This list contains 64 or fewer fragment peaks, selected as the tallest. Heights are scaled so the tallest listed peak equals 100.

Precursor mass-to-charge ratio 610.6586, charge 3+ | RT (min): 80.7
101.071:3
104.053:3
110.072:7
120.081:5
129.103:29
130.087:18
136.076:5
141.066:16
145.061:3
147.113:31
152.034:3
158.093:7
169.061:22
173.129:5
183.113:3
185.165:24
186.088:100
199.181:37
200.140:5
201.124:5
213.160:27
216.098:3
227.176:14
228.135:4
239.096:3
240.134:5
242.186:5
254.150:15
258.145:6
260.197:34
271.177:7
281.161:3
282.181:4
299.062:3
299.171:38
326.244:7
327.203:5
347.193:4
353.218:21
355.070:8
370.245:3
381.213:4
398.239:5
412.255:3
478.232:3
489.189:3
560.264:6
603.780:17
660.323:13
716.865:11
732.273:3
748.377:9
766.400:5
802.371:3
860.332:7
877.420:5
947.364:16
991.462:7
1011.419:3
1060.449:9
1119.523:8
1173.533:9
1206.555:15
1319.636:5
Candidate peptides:
1) ANLVLLSGANEGRC(+57.02)DLK (99%)
Molecular formula: C76H132N24O26S | Backbone bonds with an ion: 11 of 16 | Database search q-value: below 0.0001
What each peak is: 147.113 -> y1; 260.197 -> y2; 748.377 -> y6; 877.420 -> y7; 991.462 -> y8; 1119.523 -> y10; 560.264 -> y10++; 1206.555 -> y11; 603.780 -> y11++; 1319.636 -> y12; 660.323 -> y12++; 716.865 -> y13++; 766.400 -> y14++; 186.088 -> b2; 299.171 -> b3; 398.239 -> b4; 129.103 -> y1-H2O; 130.087 -> y1-NH3; 242.186 -> y2-H2O; 169.061 -> b2-NH3; 281.161 -> b3-H2O; 381.213 -> b4-NH3; 158.093 -> a2; 271.177 -> a3; 370.245 -> a4; 145.061 -> internal SG; 173.129 -> internal LS-CO; 183.113 -> internal LS-H2O; 185.165 -> internal LV-CO; 199.181 -> internal LL-CO; 200.140 -> internal NL-CO; 201.124 -> internal LS; 213.160 -> internal LV; 216.098 -> internal SGA; 227.176 -> internal LL; 228.135 -> internal NL; 240.134 -> internal LSG-H2O; 258.145 -> internal LSG; 326.244 -> internal LVL; 327.203 -> internal NLV; 489.189 -> internal GRC(+57.02)D

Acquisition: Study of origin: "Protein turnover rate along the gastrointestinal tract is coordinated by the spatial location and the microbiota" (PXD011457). Organism: Mus musculus. Recorded for this sample: fraction: SAX fraction pH 11. Enzymatic digestion was performed using trypsin. The data were collected using HCD fragmentation.